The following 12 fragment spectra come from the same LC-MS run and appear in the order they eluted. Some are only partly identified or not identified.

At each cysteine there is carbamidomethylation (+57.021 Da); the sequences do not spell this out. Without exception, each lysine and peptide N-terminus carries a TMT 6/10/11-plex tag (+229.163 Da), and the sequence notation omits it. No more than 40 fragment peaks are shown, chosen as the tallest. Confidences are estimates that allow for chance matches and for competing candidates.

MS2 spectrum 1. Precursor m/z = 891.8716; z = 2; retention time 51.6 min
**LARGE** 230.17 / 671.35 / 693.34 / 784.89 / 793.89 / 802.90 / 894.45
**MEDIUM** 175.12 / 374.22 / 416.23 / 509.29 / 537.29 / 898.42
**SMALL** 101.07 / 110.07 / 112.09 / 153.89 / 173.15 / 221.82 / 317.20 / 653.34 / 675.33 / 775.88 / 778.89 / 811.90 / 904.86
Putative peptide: SGYSS[+79.9663]PGS[+79.9663]PGTPGSR - favoured, 75%; or SGYS[+79.9663]SPGS[+79.9663]PGTPGSR - outside chance, 10%; or SGYSS[+79.9663]PGSPGT[+79.9663]PGSR - outside chance, 10%
Too few site-determining ions to place the modification firmly.
Annotated peaks under the best match: y1 (175.12); y4 (416.23); y7 (671.35); b1 (317.20); b2 (374.22); b3 (537.29); y7-H2O (653.34); y10-H3PO4 (894.45); b5-H3PO4 (693.34); a3 (509.29); R-NH3 immonium (112.09); cleaved tag (230.17)

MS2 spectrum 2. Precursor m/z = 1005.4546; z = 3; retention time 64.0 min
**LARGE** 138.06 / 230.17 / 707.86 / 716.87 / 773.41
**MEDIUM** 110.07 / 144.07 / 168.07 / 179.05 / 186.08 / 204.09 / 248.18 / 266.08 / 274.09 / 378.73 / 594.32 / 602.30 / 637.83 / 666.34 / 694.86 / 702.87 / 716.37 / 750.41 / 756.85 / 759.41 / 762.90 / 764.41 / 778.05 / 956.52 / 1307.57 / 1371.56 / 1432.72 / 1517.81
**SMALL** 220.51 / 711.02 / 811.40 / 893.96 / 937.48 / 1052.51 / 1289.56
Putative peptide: SRTLS[+79.9663]QSSESGTLPSGPPGHTM[+15.9949]EVSC - favoured, 65%; or S[+79.9663]RTLSQSSESGTLPSGPPGHTM[+15.9949]EVSC - outside chance, 10%
Too few site-determining ions to place the modification firmly.
Annotated peaks under the best match: y1 (179.05); y2 (266.08); y13 (1371.56); y13-CH4SO (1307.57); b5-H3PO4++ (378.73); b7-NH3 (1052.51); b9-H3PO4++ (594.32); b10-H3PO4++ (637.83); b11-H3PO4++ (666.34); b12-H3PO4 (1432.72); b12-H3PO4++ (716.87); b12-H2O++ (756.85); b13-H3PO4++ (773.41); b16-H3PO4++ (893.96); H immonium (110.07); cleaved tag (230.17)

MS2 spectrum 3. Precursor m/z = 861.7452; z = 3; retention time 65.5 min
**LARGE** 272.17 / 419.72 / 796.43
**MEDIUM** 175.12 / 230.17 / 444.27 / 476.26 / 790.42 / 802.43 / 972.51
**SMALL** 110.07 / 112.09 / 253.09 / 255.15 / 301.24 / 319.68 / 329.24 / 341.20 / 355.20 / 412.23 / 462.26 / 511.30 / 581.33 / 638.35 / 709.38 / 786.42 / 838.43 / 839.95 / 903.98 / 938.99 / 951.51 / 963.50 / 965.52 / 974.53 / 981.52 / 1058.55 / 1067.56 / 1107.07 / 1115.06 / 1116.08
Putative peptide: VDHGAEIITQS[+79.9663]PSRSSVAS[+79.9663]PR - outside chance, 35%; or VDHGAEIITQSPSRSS[+79.9663]VAS[+79.9663]PR - outside chance, 30%; or VDHGAEIITQSPS[+79.9663]RSSVAS[+79.9663]PR - outside chance, 15%; or VDHGAEIITQSPSRS[+79.9663]SVAS[+79.9663]PR - outside chance, 10%
Too few site-determining ions to place the modification firmly.
Annotated peaks under the best match: y1 (175.12); y2 (272.17); b1 (329.24); b2 (444.27); b3 (581.33); b4 (638.35); b4++ (319.68); b5 (709.38); b5++ (355.20); b6 (838.43); b6++ (419.72); b7 (951.51); b7++ (476.26); y2-NH3 (255.15); y3-H3PO4 (341.20); y4-H3PO4 (412.23); y5-H3PO4 (511.30); b16-H3PO4++ (938.99); a1 (301.24); int DH (253.09); H immonium (110.07); R-NH3 immonium (112.09); cleaved tag (230.17)

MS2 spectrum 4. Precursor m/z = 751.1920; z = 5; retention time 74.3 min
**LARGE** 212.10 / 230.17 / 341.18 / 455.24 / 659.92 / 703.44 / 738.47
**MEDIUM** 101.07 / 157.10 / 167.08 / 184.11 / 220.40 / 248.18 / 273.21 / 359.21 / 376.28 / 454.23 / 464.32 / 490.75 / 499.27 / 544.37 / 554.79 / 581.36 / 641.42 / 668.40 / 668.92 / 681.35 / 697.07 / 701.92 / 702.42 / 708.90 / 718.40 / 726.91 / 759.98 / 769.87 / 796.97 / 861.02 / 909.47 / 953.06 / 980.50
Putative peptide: EHANIDAQSGSQAPNPSTTISPGKS[+79.9663]PPPAK - probable, 90%; or EHANIDAQSGSQAPNPSTTIS[+79.9663]PGKSPPPAK - outside chance, 5%
Too few site-determining ions to place the modification firmly.
Order taken from the database: H2-N4, I5-D6, S9-A13, P14-S21, P22-S25, P28-A29
Annotated peaks under the best match: y1 (376.28); y3 (544.37); y4 (641.42); y5 (738.47); y9++ (708.90); b1 (359.21); b4 (681.35); b4++ (341.18); b6 (909.47); b6++ (455.24); b7 (980.50); b7++ (490.75); b8++ (554.79); b13++ (769.87); y9-H3PO4++ (659.92); y10-H3PO4++ (703.44); y11-H3PO4++ (759.98); y13-H3PO4++ (861.02); y15-H3PO4++ (953.06); int PN-CO (184.11); int PN (212.10); Q immonium (101.07); cleaved tag (230.17)

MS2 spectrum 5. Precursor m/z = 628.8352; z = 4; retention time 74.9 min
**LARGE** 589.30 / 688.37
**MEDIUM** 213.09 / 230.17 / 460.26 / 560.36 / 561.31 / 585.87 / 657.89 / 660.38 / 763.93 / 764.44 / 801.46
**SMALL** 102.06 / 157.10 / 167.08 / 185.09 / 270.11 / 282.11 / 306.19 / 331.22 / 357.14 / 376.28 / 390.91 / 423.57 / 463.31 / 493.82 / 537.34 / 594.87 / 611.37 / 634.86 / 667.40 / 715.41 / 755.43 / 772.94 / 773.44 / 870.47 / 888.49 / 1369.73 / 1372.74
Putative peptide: TEEVLSPDGSPSKS[+79.9663]PSK - probable, 95%
Order taken from the database: P7-S10, P11-S14
Annotated peaks: y1 (376.28); y2 (463.31); y3 (560.36); y7++ (634.86); y7+++ (423.57); b1 (331.22); b2 (460.26); b3 (589.30); b4 (688.37); b5 (801.46); b6 (888.49); y5-H3PO4++ (493.82); y6-H3PO4++ (537.34); y7-H3PO4++ (585.87); y9-H3PO4++ (657.89); y10-H3PO4++ (715.41); y11-H3PO4++ (763.93); a3 (561.31); a4 (660.38); int SP-CO (157.10); int SP-H2O (167.08); int SP (185.09); int PD (213.09); int PDG (270.11); int SPDG (357.14); E immonium (102.06); cleaved tag (230.17); y11-H3PO4++ isotope (764.44)

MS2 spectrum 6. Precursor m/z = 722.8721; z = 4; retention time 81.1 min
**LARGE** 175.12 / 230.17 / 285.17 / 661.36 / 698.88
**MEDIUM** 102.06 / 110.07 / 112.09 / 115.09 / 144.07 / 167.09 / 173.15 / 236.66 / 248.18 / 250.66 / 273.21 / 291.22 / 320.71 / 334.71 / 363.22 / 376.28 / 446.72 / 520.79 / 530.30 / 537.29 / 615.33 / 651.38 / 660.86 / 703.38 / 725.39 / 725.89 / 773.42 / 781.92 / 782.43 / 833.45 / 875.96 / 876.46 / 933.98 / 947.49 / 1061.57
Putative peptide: RNS[+79.9663]VGSLDSTIEGSVISSPRPHQR - probable, 90%
Order taken from the database: R1-N2, S3-D8, S9-T10, G13-R20, P21-Q23
Annotated peaks: y1 (175.12); y4 (537.29); y12++ (660.86); y13++ (725.39); y14++ (781.92); y16++ (875.96); b2++ (250.66); y6-NH3 (773.42); y8-NH3 (947.49); y9-H2O++ (530.30); b3-H3PO4++ (285.17); b4-H3PO4++ (334.71); b5-H3PO4++ (363.22); b6-H2O++ (446.72); b8-H3PO4++ (520.79); E immonium (102.06); H immonium (110.07); R-NH3 immonium (112.09); cleaved tag (230.17); y12++ isotope (661.36); y14++ isotope (782.43); y16++ isotope (876.46)

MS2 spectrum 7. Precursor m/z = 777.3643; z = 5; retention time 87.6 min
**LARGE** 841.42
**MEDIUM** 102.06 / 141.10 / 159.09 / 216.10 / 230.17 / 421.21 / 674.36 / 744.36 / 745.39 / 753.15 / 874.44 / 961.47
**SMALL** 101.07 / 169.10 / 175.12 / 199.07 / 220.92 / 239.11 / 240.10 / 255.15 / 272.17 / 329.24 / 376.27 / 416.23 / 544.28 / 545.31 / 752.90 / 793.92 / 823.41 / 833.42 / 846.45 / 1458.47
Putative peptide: VSEEAESQQWDTSKGDQVS[+79.9663]QNGLPAEQGSPR - uncertain, 40%; or VSEEAESQQWDTS[+79.9663]KGDQVSQNGLPAEQGSPR - outside chance, 30%; or VSEEAESQQWDT[+79.9663]SKGDQVSQNGLPAEQGSPR - outside chance, 20%
Too few site-determining ions to place the modification firmly.
Annotated peaks under the best match: y1 (175.12); y2 (272.17); y4 (416.23); y5 (544.28); y7 (744.36); y8 (841.42); y8++ (421.21); b1 (329.24); b3 (545.31); b4 (674.36); b5 (745.39); b6 (874.44); b7 (961.47); y2-NH3 (255.15); y8-H2O (823.41); a6 (846.45); int PA-CO (141.10); int PA (169.10); int SQ (216.10); Q immonium (101.07); E immonium (102.06); W immonium (159.09); cleaved tag (230.17)

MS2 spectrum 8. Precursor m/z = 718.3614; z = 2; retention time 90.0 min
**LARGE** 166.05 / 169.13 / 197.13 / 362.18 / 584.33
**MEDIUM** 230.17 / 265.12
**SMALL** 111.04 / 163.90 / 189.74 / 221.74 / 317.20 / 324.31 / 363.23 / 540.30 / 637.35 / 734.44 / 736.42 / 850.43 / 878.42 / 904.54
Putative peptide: SPTS[+79.9663]PVPVPVM[+15.9949] - probable, 85%; or SPT[+79.9663]SPVPVPVM[+15.9949] - outside chance, 10%
Too few site-determining ions to place the modification firmly.
Order taken from the database: P2-V6, P7-V8
Annotated peaks under the best match: y1 (166.05); y2 (265.12); y3 (362.18); b1 (317.20); b6 (878.42); b4-H3PO4 (584.33); a6 (850.43); int PV-CO (169.13); int PV (197.13); cleaved tag (230.17)

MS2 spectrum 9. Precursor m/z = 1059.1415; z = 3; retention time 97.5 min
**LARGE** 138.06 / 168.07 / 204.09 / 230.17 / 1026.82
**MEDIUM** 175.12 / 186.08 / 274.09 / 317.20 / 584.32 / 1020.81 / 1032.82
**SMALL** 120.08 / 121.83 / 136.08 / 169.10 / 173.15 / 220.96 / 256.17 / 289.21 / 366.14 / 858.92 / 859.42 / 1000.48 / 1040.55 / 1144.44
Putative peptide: SPQGS[+79.9663]SESTSSDKEDDEATDYVFR - outside chance, 15%; or SPQGSS[+79.9663]ESTSSDKEDDEATDYVFR - outside chance, 15%; or SPQGSSES[+79.9663]TSSDKEDDEATDYVFR - outside chance, 10%; or SPQGSSESTS[+79.9663]SDKEDDEATDYVFR - outside chance, 5%
Too few site-determining ions to place the modification firmly.
Annotated peaks under the best match: y1 (175.12); y4 (584.32); y8 (1000.48); y12++ (858.92); b1 (317.20); a1 (289.21); F immonium (120.08); Y immonium (136.08); cleaved tag (230.17); y12++ isotope (859.42)

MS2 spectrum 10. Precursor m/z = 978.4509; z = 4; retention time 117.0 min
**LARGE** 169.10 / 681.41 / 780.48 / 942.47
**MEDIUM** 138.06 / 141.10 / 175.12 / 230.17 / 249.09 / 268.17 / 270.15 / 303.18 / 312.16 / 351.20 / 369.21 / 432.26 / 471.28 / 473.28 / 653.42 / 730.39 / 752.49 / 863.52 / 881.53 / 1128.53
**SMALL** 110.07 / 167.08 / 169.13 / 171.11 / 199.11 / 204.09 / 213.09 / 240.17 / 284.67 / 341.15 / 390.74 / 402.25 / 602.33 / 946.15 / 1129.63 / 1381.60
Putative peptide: GPSPLVTM[+15.9949]T[+79.9663]PAVPAVT[+79.9663]PVDEESSDGEPDQEAVQR - outside chance, 25%; or GPSPLVTM[+15.9949]TPAVPAVT[+79.9663]PVDEES[+79.9663]SDGEPDQEAVQR - outside chance, 15%; or GPSPLVTM[+15.9949]TPAVPAVT[+79.9663]PVDEESS[+79.9663]DGEPDQEAVQR - outside chance, 15%; or GPSPLVTM[+15.9949]T[+79.9663]PAVPAVTPVDEES[+79.9663]SDGEPDQEAVQR - outside chance, 10%
Too few site-determining ions to place the modification firmly.
Annotated peaks under the best match: y1 (175.12); y2 (303.18); y3 (402.25); y4 (473.28); y5 (602.33); y6 (730.39); y8 (942.47); y10 (1128.53); b3 (471.28); b5 (681.41); b6 (780.48); b7 (881.53); b7-H2O (863.52); a5 (653.42); a6 (752.49); int PA-CO (141.10); int PA (169.10); int AV (171.11); int PD (213.09); int TM[+15.9949] (249.09); int PAV (268.17); int PVD (312.16); int PDQ (341.15); cleaved tag (230.17)

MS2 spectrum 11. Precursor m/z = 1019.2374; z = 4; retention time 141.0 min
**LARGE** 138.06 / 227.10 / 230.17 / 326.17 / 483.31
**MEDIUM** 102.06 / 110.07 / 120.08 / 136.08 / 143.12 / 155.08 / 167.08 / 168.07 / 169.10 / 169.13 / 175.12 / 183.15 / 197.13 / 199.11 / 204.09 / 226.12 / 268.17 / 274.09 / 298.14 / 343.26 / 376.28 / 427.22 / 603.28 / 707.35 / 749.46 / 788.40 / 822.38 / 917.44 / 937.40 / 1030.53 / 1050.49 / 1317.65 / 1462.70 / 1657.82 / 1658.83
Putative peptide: LAS[+79.9663]PSGSTSS[+79.9663]GLEVVAPEVTSAPVSGPGILDDSATICR - outside chance, 10%; or LAS[+79.9663]PS[+79.9663]GSTSSGLEVVAPEVTSAPVSGPGILDDSATICR - outside chance, 10%; or LAS[+79.9663]PSGS[+79.9663]TSSGLEVVAPEVTSAPVSGPGILDDSATICR - outside chance, 10%; or LAS[+79.9663]PSGSTS[+79.9663]SGLEVVAPEVTSAPVSGPGILDDSATICR - outside chance, 10%
Too few site-determining ions to place the modification firmly.
Annotated peaks under the best match: y1 (175.12); y6 (707.35); y8 (937.40); y9 (1050.49); y12 (1317.65); y16 (1657.82); b1 (343.26); b3-H3PO4 (483.31); int VAP (268.17); int APE (298.14); int PEV (326.17); int PEVT (427.22); E immonium (102.06); cleaved tag (230.17); y16 isotope (1658.83)

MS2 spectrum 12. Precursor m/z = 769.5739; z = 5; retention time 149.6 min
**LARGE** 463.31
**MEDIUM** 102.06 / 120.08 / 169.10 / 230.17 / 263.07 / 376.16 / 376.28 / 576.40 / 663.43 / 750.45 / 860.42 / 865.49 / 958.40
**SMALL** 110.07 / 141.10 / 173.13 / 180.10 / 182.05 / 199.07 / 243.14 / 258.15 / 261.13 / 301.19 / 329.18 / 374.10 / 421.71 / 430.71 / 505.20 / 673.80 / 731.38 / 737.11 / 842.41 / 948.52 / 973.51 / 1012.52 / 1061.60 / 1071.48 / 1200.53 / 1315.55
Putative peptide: TTTS[+79.9663]EELEDM[+15.9949]LESGNPAIFASGIIM[+15.9949]DSSISK - outside chance, 30%; or TT[+79.9663]TSEELEDM[+15.9949]LESGNPAIFASGIIM[+15.9949]DSSISK - outside chance, 20%; or TTT[+79.9663]SEELEDM[+15.9949]LESGNPAIFASGIIM[+15.9949]DSSISK - outside chance, 20%; or T[+79.9663]TTSEELEDM[+15.9949]LESGNPAIFASGIIM[+15.9949]DSSISK - outside chance, 15%
Too few site-determining ions to place the modification firmly.
Annotated peaks under the best match: y1 (376.28); y2 (463.31); y3 (576.40); y4 (663.43); y5 (750.45); y6 (865.49); y7 (1012.52); b6 (958.40); b7 (1071.48); b8 (1200.53); b9 (1315.55); y7-CH4SO (948.52); y8-CH4SO (1061.60); b5-H3PO4 (731.38); b6-H3PO4 (860.42); b7-H3PO4 (973.51); int PA-CO (141.10); int PA (169.10); int EL (243.14); int SGI (258.15); int M[+15.9949]L (261.13); int DM[+15.9949] (263.07); int ASGI (329.18); int DM[+15.9949]L (376.16); int LEDM[+15.9949] (505.20); E immonium (102.06); F immonium (120.08); cleaved tag (230.17)

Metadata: Sample: Mus musculus. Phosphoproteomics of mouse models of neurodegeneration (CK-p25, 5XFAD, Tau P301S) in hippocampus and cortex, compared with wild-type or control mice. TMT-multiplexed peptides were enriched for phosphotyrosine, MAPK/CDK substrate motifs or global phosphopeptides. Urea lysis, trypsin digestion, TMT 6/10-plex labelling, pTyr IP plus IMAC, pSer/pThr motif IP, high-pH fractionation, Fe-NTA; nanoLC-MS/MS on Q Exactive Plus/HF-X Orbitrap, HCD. Sample details: method: TMT labelled, phosphopeptide enrichment, LC-MS/MS. Protease: trypsin. The data were collected using HCD fragmentation.